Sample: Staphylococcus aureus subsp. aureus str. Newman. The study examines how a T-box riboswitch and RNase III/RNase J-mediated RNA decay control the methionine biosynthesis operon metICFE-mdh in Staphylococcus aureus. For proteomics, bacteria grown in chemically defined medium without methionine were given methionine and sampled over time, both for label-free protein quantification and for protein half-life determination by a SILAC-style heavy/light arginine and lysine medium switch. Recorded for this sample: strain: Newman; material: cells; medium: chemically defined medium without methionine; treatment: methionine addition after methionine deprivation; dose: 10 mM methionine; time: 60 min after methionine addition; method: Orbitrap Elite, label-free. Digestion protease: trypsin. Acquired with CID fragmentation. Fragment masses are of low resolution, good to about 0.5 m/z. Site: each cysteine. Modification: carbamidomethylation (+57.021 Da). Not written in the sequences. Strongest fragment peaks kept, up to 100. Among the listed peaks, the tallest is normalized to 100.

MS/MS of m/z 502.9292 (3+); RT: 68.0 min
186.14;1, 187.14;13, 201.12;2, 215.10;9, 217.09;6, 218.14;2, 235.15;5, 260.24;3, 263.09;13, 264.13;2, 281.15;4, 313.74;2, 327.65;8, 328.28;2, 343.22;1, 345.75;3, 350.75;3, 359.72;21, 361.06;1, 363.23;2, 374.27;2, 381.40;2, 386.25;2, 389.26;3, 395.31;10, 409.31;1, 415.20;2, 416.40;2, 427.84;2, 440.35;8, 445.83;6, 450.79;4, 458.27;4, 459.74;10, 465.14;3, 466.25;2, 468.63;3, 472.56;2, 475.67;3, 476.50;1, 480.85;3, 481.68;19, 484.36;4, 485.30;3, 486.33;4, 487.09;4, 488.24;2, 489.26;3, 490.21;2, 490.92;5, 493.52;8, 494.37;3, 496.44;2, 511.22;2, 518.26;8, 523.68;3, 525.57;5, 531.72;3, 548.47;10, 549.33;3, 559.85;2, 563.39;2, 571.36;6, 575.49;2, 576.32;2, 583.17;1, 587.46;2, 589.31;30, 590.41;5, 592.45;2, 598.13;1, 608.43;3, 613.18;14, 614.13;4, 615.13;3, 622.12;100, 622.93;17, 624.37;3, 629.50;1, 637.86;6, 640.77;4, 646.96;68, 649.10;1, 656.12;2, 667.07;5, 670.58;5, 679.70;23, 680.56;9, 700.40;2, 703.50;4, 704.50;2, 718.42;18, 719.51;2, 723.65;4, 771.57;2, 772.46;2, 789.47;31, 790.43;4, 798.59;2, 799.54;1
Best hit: TLKDIM[+15.9949]AEAEELK
Match confidence: 99%
Theoretical neutral mass: 1505.7647 Da
Backbone bonds with an ion: 6 of 12
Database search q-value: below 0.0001
From protein: L-lactate dehydrogenase 1 (ldh1, A6QDL6)
Organism: Staphylococcus aureus
Observed mass: 1505.766 Da
Residues the ladder does not order: T1-L2, K3-D4, I5-E8, L12-K13
Matched peaks:
m/z 260.24: y2
m/z 389.26: y3
m/z 518.26: y4
m/z 589.31: y5
m/z 646.96: y11²⁺
m/z 215.10: b2
m/z 458.27: b4
m/z 187.14: a2
m/z 359.72: y6²⁺ or b6²⁺
m/z 395.31: y7²⁺ or b7²⁺
m/z 459.74: b8²⁺ or y8-H2O²⁺
m/z 718.42: y6 or b6
m/z 789.47: b7 or y7
m/z 590.41: y5 M+1